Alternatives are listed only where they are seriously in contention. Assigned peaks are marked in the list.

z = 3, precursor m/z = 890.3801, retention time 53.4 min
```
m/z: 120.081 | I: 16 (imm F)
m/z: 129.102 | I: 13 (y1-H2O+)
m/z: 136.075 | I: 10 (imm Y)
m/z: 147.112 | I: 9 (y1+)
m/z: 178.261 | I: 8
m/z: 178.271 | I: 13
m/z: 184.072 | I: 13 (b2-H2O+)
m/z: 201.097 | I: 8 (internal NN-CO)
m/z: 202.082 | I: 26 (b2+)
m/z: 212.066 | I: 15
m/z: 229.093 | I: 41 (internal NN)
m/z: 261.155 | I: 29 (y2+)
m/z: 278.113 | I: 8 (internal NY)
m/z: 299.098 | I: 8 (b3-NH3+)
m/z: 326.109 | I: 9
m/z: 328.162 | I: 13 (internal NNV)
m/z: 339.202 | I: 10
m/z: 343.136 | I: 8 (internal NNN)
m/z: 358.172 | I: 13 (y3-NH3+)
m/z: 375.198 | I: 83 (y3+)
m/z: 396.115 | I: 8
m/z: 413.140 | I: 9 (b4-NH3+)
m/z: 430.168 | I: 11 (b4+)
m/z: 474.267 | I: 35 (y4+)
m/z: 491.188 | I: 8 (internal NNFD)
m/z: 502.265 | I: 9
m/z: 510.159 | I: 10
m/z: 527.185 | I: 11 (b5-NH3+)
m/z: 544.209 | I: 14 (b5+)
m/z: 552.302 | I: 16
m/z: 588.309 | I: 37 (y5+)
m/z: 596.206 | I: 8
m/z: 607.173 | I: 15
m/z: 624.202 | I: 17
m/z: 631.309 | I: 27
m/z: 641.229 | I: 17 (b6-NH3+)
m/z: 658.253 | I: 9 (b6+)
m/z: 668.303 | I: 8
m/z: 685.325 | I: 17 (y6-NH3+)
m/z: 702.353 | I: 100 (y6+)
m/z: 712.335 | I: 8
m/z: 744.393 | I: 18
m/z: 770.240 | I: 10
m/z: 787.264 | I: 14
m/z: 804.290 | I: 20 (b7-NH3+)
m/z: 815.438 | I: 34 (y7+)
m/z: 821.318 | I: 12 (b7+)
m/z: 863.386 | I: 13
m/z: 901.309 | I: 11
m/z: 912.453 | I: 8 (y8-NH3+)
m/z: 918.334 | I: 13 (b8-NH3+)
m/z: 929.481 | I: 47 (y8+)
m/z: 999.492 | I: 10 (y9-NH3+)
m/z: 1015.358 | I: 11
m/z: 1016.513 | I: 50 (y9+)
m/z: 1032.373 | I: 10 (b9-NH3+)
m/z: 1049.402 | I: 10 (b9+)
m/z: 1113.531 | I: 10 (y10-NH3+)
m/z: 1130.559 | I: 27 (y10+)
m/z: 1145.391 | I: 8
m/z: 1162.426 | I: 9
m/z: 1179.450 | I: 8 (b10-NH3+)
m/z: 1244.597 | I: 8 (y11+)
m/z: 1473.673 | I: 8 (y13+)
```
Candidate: SNNNNNYNNFDNNNSNINNVNNK
Match confidence: firm
Mods: none | Theoretical neutral mass: 2668.1247 Da | Precursor mass error: -2.3 ppm | Cleavages seen: 18 of 22 | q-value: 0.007 | Cleavage: one end was not made by the enzyme

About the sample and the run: The biological material was derived from Saccharomyces cerevisiae. Purified proteins crosslinked with BS3 (or EDC/NHS), resolved by SDS-PAGE, bands reduced, alkylated, digested with GluC plus trypsin or trypsin only; EASY-Spray 50 cm C18 nanoLC, Orbitrap Fusion Lumos, high/high MS and MS2 in Orbitrap. The sample: material: recombinant Sgo1 (350-590) with Ycg1 (6-932, delta 499-555)-Brn1 (384-529); treatment: BS3 crosslinking; extract: gel band, trypsin digest. Digestion: trypsin. Instrument = Orbitrap Fusion Lumos.